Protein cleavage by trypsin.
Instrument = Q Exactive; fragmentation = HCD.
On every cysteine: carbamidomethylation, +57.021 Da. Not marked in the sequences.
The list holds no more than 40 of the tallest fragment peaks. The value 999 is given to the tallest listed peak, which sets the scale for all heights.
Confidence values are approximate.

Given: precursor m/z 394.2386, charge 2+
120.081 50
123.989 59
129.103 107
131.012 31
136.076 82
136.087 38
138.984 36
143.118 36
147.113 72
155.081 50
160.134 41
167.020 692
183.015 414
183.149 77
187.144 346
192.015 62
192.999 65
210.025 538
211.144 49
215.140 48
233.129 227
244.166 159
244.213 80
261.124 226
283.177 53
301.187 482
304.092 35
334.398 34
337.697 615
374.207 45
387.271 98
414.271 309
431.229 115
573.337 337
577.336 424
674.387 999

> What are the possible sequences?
{"IPYIGPK": "almost certain"}

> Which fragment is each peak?
674.387 = y6, 337.697 = y6^2+, 301.187 = y3, 577.336 = y5, 414.271 = y4, 233.129 = int PY-CO, 261.124 = int PY, 244.166 = y2, 431.229 = int PYIG, 129.103 = y1-H2O, 136.076 = imm Y, 183.149 = a2, 147.113 = y1, 283.177 = y3-H2O, 155.081 = int GP, 211.144 = b2, 374.207 = b3

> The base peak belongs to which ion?
The ion y6 gives the peak at m/z 674.387; it corresponds to the last 6 residues (PYIGPK), charge 1+.